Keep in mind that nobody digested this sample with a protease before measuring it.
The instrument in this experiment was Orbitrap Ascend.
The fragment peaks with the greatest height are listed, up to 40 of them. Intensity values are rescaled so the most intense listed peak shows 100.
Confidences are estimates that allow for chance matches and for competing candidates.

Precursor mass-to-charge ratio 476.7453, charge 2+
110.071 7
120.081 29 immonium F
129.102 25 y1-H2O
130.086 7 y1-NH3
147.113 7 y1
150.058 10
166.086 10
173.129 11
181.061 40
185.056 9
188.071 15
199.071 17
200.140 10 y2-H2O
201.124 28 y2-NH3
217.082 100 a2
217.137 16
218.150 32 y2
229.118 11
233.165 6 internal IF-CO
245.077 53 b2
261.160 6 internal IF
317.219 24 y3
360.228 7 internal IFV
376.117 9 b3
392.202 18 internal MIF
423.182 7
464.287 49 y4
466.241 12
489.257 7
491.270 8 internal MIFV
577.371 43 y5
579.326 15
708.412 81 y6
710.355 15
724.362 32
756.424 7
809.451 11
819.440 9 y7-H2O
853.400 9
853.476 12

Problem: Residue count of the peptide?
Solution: It has 8 residues.

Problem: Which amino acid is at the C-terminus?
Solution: Residue: lysine (K).

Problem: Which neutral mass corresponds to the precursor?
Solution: Taking the proton mass 1.00728 off the m/z and then multiplying by 2 gives 951.476 Da.

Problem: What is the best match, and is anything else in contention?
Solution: DEMIFVAK [0.99]